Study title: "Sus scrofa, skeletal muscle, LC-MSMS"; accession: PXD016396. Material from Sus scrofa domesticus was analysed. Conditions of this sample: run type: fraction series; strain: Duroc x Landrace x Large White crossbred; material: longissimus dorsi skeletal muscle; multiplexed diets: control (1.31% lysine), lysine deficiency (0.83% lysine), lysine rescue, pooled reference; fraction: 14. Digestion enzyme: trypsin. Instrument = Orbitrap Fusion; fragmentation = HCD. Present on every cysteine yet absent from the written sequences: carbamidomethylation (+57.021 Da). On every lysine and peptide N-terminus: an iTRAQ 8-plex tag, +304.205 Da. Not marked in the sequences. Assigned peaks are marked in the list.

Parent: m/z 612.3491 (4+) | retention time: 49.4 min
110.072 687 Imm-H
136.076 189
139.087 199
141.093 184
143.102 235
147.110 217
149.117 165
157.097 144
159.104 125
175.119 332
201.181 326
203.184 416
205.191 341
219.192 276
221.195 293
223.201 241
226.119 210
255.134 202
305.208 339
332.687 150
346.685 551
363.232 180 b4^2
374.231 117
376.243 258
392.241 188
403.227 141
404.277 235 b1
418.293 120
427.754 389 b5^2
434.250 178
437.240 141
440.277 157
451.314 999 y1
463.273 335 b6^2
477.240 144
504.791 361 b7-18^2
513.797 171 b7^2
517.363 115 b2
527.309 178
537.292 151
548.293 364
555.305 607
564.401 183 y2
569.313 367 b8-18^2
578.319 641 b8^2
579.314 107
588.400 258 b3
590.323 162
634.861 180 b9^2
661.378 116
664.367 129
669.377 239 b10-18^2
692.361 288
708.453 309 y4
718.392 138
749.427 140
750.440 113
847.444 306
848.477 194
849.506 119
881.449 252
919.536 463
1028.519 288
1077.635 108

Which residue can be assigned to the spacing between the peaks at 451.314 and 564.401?
The gap equals 113.087 and corresponds to leucine or isoleucine (L/I), which has a residue mass of 113.084.

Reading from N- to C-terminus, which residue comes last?
Lysine, written K.

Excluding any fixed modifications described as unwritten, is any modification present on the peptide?
Negative.

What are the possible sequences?
VLAHEATELSTGPQGSLK - secure

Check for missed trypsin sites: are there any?
None were missed.

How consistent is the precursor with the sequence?
Error in ppm: -0.6 (calculated m/z 612.3495).